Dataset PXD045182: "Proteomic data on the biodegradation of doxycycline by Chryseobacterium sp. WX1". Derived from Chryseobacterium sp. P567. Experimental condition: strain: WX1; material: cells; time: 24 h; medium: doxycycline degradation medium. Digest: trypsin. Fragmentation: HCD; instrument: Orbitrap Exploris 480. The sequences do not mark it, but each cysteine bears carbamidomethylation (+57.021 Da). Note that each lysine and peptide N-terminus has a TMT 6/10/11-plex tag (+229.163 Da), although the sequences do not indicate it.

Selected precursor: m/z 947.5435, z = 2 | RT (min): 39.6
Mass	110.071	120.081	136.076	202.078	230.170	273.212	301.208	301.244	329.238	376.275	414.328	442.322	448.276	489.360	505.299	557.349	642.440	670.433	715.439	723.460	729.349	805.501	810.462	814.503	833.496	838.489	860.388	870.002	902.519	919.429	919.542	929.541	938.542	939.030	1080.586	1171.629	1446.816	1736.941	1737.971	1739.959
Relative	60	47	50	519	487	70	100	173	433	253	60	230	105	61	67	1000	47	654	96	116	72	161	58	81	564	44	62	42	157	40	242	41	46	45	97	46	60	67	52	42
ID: AFGPLVNQDSFIK
How sure: 0.99
Next best: nothing close
Modifications: only the fixed ones
Calculated monoisotopic mass: 1893.0766 Da
Precursor mass error: -2.2 ppm
Bond coverage: 9 of 12
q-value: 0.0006
Observed mass: 1893.072 Da
Residues the ladder does not order: P4-L5, N7-Q8, S10-F11
Ions assigned:
120.08 imm F
230.17 intact tag
273.21 a1
301.21 b1
376.28 y1
448.28 b2
489.36 y2
505.30 b3
715.44 b5
723.46 y4
814.50 b6
838.49 y5
938.54 precursor-H2O++
939.03 precursor-NH3++
1080.59 y7
1171.63 b9
1446.82 y11